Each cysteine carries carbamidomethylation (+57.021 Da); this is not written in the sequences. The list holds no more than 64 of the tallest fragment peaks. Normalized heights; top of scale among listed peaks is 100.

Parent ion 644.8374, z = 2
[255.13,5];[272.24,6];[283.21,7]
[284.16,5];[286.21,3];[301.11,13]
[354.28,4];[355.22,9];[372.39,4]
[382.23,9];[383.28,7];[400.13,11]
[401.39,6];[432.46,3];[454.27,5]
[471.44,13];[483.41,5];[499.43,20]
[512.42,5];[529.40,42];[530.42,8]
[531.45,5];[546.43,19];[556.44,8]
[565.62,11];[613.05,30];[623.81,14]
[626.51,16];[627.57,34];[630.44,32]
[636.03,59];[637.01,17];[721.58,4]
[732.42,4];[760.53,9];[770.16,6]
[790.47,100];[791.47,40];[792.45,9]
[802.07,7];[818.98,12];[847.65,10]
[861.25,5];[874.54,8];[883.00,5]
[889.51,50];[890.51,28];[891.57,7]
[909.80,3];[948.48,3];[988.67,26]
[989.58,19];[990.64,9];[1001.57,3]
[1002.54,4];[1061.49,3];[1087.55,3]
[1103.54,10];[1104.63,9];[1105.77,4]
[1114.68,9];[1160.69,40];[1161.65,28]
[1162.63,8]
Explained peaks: 432.46: y4, 529.40: y5 +P, 630.44: y6 +T, 790.47: y7 +C, 889.51: y8 +V, 988.67: y9 +V, 1103.54: y10 +D, 1160.69: y11 +G, 301.11: b3 +KGD, 400.13: b4 +V, 499.43: b5 +V, 760.53: b7 +CT, 1001.57: b10 +PSG, 1114.68: b11 +I, 512.42: y5-NH3, 283.21: b3-H2O, 382.23: b4-H2O, 372.39: a4, 471.44: a5, 732.42: a7, 636.03: precursor-H2O^2+, 530.42: y5 M+1, 791.47: y7 M+1, 890.51: y8 M+1, 989.58: y9 M+1, 1161.65: y11 M+1
Proposed sequence: KGDVVCTPSGIR (99%)
Modifications: only the fixed ones
Calculated mass: 1287.6605 Da
Error: -0.2 ppm
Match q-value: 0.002
Species: Homo sapiens
Residues the ladder does not order: S9-G10

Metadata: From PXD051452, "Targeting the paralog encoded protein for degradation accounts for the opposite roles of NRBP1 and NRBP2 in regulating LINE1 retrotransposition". Source organism: Homo sapiens. Sample details: strain: MCF-7; material: cells; extract: immunoprecipitate, in-gel trypsin digest. Proteolytic enzyme: trypsin. Fragment masses are of low resolution, good to about 0.5 m/z.